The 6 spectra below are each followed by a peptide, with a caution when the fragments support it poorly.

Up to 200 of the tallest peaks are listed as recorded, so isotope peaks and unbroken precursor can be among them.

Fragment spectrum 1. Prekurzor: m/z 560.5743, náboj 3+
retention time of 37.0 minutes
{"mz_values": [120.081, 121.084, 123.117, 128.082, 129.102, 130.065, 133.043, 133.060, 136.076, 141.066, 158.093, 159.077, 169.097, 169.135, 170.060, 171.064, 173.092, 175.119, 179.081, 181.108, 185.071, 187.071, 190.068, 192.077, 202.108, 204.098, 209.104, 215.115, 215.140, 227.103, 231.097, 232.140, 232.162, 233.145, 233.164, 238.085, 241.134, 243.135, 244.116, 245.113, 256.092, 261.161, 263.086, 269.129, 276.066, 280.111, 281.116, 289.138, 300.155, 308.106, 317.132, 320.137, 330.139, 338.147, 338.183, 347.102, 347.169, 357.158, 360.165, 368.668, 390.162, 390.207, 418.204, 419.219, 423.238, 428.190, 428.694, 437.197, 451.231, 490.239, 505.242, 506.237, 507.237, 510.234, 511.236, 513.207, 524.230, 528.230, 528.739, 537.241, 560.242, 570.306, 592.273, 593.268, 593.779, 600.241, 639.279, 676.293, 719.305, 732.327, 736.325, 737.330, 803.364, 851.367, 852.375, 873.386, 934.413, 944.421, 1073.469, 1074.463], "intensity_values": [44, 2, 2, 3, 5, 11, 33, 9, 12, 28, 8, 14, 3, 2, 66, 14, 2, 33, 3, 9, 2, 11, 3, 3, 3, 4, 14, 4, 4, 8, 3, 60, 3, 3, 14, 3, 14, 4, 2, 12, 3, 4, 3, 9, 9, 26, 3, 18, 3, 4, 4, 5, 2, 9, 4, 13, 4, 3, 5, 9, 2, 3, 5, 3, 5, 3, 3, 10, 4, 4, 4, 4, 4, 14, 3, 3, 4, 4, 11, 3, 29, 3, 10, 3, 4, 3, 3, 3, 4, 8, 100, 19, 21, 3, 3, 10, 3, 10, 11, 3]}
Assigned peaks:
175.12,y(1)+ +R
232.14,y(2)+ +G
347.17,y(3)+ +D
510.23,y(4)+ +Y
639.28,y(5)+ +E
320.14,y(5)++
736.33,y(6)+ +P
368.67,y(6)++
873.39,y(7)+ +H
437.20,y(7)++
944.42,y(8)+ +A
1073.47,y(9)+ +E
537.24,y(9)++
593.78,y(10)++ +I
187.07,b(2)+ +AD
347.10,b(3)+ +C[+57.0215]
158.09,y(1)-NH3+
215.12,y(2)-NH3+
330.14,y(3)-NH3+
719.31,y(6)-NH3+
428.19,y(7)-H2O++
528.23,y(9)-H2O++
159.08,a(2)+
181.11,int AH-CO
209.10,int AH
215.14,int IE-CO
227.10,int PE
233.16,int FI-CO
243.14,int IE
261.16,int FI
276.07,int DC[+57.0215]
280.11,int C[+57.0215]F-CO
308.11,int C[+57.0215]F
338.15,int EAH
451.23,int IEAH
120.08,F immonium
133.04,C(cam) immonium
136.08,Y immonium
121.08,F immonium isotope
233.15,y(2)+ isotope
281.12,int C[+57.0215]F-CO isotope
428.69,y(7)-H2O++ isotope
511.24,y(4)+ isotope
737.33,y(6)+ isotope
1074.46,y(9)+ isotope
Peptide call: ADC[+57.0215]FIEAHPEYDGR, very strong, 99%
Theoretical neutral mass: 1678.7046 Da
Backbone bonds with an ion: 12 of 13

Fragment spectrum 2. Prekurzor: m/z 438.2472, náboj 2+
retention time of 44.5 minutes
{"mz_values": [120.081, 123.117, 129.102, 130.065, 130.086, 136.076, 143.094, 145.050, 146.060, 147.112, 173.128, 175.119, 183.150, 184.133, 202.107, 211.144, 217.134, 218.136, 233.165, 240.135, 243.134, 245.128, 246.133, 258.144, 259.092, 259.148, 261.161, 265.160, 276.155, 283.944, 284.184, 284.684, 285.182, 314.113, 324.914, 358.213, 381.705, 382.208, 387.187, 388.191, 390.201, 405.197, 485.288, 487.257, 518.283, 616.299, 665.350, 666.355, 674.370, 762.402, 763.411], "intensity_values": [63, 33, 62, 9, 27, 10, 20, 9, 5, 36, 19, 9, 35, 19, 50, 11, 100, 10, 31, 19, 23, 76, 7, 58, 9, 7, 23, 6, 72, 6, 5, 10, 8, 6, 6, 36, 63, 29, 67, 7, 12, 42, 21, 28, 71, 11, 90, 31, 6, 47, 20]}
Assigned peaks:
147.11,y(1)+ +K
276.16,y(2)+ +E
405.20,y(3)+ +E
518.28,y(4)+ +I
665.35,y(5)+ +F
762.40,y(6)+ +P
381.71,y(6)++
211.14,b(2)+ +LP
358.21,b(3)+ +F
129.10,y(1)-H2O+
130.09,y(1)-NH3+
258.14,y(2)-H2O+
387.19,y(3)-H2O+
183.15,a(2)+
217.13,int PF-CO
233.17,int FI-CO
243.13,int IE
245.13,int PF
259.09,int EE
261.16,int FI
390.20,int FIE
487.26,int PFIE
616.30,int PFIEE
120.08,F immonium
218.14,int PF-CO isotope
246.13,int PF isotope
259.15,y(2)-H2O+ isotope
382.21,y(6)++ isotope
388.19,y(3)-H2O+ isotope
666.36,y(5)+ isotope
763.41,y(6)+ isotope
Peptide call: LPFIEEK, very strong, 99%
Theoretical neutral mass: 874.4800 Da
Backbone bonds with an ion: 6 of 6
Species: Arabidopsis thaliana

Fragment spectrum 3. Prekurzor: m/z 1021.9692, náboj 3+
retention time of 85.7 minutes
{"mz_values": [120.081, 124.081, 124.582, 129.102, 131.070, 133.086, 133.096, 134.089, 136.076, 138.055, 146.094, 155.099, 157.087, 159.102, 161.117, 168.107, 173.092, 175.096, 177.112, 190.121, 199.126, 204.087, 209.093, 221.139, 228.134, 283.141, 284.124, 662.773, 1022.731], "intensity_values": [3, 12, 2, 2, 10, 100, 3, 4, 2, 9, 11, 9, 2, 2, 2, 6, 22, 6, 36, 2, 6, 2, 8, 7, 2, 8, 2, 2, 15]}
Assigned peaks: none
Peptide call: none found

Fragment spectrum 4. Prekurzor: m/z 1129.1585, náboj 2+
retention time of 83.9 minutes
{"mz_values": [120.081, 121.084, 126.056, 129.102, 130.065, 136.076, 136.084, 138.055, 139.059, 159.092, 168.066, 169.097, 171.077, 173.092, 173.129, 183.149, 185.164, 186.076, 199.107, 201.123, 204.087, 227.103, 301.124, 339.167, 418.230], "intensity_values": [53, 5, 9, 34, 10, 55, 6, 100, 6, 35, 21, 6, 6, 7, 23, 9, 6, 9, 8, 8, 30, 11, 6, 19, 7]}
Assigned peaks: none
Peptide call: unidentified

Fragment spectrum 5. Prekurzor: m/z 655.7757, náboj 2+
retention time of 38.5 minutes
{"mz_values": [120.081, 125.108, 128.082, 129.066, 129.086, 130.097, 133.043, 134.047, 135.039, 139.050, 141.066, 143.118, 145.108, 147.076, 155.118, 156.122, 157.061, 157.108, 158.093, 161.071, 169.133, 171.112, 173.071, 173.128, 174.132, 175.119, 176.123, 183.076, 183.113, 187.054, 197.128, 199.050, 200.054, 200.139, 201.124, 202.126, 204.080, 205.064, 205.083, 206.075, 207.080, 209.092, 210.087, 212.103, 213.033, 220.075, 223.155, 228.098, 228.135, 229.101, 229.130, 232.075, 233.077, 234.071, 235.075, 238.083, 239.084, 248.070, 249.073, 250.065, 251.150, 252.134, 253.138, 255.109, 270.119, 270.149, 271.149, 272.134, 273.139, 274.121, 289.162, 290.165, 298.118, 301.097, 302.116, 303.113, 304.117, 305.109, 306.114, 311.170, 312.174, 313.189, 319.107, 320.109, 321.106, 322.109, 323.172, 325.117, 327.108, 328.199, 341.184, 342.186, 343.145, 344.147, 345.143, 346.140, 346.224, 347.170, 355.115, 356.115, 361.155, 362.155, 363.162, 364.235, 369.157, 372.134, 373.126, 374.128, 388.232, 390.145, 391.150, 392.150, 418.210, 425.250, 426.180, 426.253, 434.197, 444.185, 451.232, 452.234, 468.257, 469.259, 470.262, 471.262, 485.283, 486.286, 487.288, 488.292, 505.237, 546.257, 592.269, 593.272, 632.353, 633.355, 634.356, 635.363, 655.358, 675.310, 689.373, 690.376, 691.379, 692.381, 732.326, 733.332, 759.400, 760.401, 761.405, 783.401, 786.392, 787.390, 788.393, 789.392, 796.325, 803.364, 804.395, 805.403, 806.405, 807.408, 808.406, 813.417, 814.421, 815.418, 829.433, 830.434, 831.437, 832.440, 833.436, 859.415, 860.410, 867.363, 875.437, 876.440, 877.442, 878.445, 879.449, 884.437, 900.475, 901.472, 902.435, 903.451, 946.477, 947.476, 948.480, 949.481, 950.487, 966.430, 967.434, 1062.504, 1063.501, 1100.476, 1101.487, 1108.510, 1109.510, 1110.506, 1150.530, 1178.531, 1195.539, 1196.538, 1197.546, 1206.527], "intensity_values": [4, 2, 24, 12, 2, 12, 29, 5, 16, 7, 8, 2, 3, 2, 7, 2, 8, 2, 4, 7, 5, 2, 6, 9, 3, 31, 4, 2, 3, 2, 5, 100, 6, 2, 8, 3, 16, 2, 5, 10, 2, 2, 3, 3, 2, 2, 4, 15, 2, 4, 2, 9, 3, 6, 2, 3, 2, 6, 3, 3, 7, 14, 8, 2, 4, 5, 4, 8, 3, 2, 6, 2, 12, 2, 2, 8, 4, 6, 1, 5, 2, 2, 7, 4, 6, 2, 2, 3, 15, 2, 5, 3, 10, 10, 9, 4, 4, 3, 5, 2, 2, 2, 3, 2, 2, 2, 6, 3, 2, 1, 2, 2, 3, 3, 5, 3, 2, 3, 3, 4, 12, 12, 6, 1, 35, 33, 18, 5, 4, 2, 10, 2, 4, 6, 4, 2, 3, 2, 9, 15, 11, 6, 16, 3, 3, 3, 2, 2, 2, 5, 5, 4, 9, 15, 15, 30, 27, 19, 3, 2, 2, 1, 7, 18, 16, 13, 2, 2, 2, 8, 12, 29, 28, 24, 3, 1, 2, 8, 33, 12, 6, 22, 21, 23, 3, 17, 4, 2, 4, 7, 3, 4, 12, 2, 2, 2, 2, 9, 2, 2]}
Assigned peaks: none
Peptide call: unknown

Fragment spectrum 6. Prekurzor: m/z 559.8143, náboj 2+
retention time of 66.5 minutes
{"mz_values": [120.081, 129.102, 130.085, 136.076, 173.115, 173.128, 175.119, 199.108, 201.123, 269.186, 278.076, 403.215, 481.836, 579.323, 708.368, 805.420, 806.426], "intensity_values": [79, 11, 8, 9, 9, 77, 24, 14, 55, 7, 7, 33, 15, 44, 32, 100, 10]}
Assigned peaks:
175.12,y(1)+ +R
579.32,y(5)+
708.37,y(6)+ +E
805.42,y(7)+ +P
403.22,y(7)++
201.12,b(2)+ +SL
173.13,a(2)+
120.08,F immonium
806.43,y(7)+ isotope
Peptide call: SLLPEGFLSR, strong, 90%
Theoretical neutral mass: 1117.6132 Da
Backbone bonds with an ion: 5 of 9

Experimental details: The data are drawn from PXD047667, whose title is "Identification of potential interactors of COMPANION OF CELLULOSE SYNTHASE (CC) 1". The specimen is from Arabidopsis thaliana. Immunoprecipitation-mass spectrometry to identify proteins interacting with COMPANION OF CELLULOSE SYNTHASE 1 (CC1), a cellulose synthase complex component that maintains cellulose synthesis under salt stress. GFP-CC1 expressed in the cc1cc2 double mutant was pulled down with anti-GFP beads, with the plasma membrane marker GFP-Lti6b as negative control. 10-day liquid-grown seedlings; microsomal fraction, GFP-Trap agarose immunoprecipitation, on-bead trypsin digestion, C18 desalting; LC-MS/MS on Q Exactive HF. Sample details: material: seedlings; time: 10 days growth; medium: liquid half-strength Murashige and Skoog with 1% sucrose; extract: microsomal fraction, anti-GFP immunoprecipitation. Peptides were generated by digestion with trypsin. The peptide ions were fragmented by HCD; the mass spectrometer was Q Exactive HF.